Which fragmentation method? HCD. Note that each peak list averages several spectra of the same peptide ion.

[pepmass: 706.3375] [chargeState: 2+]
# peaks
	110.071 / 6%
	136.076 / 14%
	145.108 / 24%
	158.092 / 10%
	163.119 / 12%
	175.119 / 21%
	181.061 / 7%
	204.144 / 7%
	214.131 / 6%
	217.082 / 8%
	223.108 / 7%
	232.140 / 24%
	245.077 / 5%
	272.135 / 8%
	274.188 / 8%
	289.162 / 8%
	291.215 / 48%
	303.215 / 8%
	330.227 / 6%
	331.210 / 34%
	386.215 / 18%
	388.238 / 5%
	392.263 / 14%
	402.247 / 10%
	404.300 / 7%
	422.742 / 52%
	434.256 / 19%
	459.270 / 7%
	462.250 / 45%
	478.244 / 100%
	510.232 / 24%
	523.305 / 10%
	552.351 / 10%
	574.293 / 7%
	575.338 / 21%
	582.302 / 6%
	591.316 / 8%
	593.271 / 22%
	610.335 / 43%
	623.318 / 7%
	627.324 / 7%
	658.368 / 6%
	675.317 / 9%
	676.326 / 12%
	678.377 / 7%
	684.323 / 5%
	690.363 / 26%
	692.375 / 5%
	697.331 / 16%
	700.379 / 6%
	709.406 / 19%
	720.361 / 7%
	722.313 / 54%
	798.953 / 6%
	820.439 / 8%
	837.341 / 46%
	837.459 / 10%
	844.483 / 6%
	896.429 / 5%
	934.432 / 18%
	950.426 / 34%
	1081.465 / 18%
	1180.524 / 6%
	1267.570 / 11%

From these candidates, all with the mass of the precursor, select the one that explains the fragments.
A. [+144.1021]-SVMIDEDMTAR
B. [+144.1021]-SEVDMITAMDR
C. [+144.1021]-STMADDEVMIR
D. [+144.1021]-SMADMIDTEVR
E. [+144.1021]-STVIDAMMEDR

Pick A, [+144.1021]-SVMIDEDMTAR. Count the b and y ions that match: 14 for A, 4 for B, 3 for C, 4 for D and 3 for E.

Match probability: 99%
Ion assignments: 145.108 (cleaved tag) | 158.092 (y1-NH3) | 175.119 (y1) | 204.144 (a1) | 217.082 (int. DE-CO) | 232.140 (b1) | 245.077 (int. DE) | 303.215 (a2) | 331.210 (b2) | 434.256 (a3) | 462.250 (b3) | 478.244 (y4) | 575.338 (b4) | 593.271 (y5) | 690.363 (b5) | 697.331 (parent-H2O^2) | 722.313 (y6) | 837.341 (y7) | 934.432 (b7) | 950.426 (y8) | 1081.465 (y9) | 1180.524 (y10)